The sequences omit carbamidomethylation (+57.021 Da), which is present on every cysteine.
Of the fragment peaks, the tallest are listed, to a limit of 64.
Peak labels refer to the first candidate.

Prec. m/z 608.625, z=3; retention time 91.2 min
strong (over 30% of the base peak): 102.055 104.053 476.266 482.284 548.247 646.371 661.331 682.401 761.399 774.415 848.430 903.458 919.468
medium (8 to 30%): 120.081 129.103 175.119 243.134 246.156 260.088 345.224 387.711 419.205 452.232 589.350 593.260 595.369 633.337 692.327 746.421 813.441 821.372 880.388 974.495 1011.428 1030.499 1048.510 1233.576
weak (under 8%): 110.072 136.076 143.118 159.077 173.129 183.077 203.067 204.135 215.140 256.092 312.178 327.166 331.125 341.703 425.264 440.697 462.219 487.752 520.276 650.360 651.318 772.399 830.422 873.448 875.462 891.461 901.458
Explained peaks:
y1+ 175.119
y2+ 312.178
y3+ 425.264
y4+ 482.284
y5+ 595.369
y6+ 682.401
y6++ 341.703
y7+ 813.441
b4+ 520.276
b5+ 651.318
b7+ 880.388
b7++ 440.697
b8+ 1011.428
imm(M) 104.053
imm(H) 110.072
imm(Y) 136.076
First choice: KYDLMNDMMSLGIHR
Match probability: 99%
Modifications: none; Elemental formula: C77H126N22O23S3; Explained intensity: 20%; Backbone bonds with an ion: 10 of 14; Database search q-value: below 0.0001; Protein's organism: Mus musculus; Residues whose order the peaks leave open: K1-L4, N6-D7
Likely interfering peptide: RFDEILEASDGIMVAR (3+, m/z 607.98): y2+ 246.156, y3+ 345.224, b3+ 419.205, y4+ 476.266, b4+ 548.247, y5+ 589.350, y6+ 646.371, b5+ 661.331, y7+ 761.399, b6+ 774.415, y8+ 848.430, b7+ 903.458, y9+ 919.468, b8+ 974.495, y10+ 1048.510, b11+ 1233.576

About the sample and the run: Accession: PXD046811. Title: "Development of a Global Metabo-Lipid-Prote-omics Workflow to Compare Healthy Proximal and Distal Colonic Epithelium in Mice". Sample species: Mus musculus. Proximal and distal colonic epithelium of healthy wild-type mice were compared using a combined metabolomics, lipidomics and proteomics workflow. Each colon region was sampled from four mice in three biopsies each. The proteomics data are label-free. Conditions of this sample: genotype: wild type; health: healthy. Cleaved with trypsin. The instrument was Q Exactive HF-X, and the fragmentation method was HCD.